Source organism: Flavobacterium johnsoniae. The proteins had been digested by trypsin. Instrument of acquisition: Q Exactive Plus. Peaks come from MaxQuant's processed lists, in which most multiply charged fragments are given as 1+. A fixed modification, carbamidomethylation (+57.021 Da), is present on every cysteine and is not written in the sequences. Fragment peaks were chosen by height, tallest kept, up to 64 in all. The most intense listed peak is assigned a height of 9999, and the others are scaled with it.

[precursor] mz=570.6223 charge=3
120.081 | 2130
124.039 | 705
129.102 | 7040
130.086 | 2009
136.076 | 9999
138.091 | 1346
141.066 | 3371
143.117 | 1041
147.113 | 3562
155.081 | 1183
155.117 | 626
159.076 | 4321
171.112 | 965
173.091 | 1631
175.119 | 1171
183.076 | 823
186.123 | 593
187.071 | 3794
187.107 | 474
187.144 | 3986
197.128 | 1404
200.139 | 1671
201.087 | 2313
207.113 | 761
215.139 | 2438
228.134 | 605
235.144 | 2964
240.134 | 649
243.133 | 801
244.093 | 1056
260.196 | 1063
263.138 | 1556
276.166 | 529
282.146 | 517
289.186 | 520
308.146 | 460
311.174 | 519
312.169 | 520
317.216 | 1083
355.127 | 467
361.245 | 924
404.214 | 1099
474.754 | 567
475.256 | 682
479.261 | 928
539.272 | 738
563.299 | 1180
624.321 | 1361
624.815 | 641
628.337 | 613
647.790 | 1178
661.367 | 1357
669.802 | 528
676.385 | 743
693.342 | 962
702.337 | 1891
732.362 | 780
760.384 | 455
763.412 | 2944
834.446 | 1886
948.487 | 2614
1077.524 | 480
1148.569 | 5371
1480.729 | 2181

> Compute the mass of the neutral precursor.
The m/z less the proton mass (1.00728), all multiplied by 3, is 1708.845 Da.

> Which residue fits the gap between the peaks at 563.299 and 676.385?
The spacing of 113.086 matches leucine or isoleucine (L/I), whose residue mass is 113.084.

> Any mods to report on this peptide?
No modification to report.

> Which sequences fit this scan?
EAVYVAENASLEMKR [high, 99%]

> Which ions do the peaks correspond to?
136.08: imm Y | 173.09: a2 | 175.12: y1 | 183.08: b2-H2O | 201.09: b2 | 282.15: b3-H2O | 474.75: y8²⁺ | 475.26: y8²⁺ M+1 | 539.27: y9²⁺ | 563.30: y4 | 624.32: y11²⁺ | 676.39: y5 | 763.41: y6 | 834.45: y7 | 948.49: y8 | 1077.52: y9 | 1148.57: y10

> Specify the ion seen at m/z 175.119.
It is y1 at m/z 175.119: the last residue (R), charge 1+.

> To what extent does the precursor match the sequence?
The calculated m/z comes out at 570.6224, for an error of -0.2 ppm.

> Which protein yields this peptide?
T9SS C-terminal target domain-containing protein (SAMN05444388_108162, A0A1M6PPE8), residues 318 to 332; it is shared, with other genes numbering 1.